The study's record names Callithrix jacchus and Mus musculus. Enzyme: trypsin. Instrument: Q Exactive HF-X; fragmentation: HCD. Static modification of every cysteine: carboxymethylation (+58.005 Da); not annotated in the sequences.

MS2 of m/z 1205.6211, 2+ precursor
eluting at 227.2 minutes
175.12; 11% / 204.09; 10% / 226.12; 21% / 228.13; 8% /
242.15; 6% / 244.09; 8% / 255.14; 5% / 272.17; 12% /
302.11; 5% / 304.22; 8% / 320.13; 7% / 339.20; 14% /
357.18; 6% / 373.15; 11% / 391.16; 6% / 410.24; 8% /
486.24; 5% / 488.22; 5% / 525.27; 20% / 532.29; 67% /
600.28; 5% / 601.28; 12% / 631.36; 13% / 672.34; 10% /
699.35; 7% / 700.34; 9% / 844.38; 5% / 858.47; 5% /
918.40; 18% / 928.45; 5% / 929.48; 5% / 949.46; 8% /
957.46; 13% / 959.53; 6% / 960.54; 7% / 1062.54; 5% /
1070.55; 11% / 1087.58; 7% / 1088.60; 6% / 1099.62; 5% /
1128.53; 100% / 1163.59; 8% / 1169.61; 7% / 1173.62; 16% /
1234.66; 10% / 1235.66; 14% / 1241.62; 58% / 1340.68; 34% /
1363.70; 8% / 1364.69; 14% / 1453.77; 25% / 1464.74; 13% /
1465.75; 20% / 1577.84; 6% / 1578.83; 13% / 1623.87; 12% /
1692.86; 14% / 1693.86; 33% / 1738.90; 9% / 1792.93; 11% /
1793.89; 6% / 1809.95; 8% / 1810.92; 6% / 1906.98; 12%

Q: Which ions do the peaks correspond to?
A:
y1 +R 175.12
y7 918.40
y9 +PL 1128.53
y10 +I 1241.62
y11 +V 1340.68
y12 +L 1453.77
y14 +GL 1623.87
y15 +D 1738.90
y16 +A 1809.95
b4 488.22
b6 +LA 672.34
b8 +DG 844.38
b9 +L 957.46
b10 +L 1070.55
b11 +V 1169.61
y16-NH3 1792.93
int. ADG 244.09
int. PQL 339.20
int. LADG 357.18
int. PQLAD 525.27

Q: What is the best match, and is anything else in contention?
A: DFPQLADGLLVIPLPVEEQCR - 0.99

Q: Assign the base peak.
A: It is y9 at m/z 1128.53: the last 9 residues (PLPVEEQCR), charge 1+.

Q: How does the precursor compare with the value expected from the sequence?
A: Theory gives m/z 1205.6198; the error is then +1.1 ppm.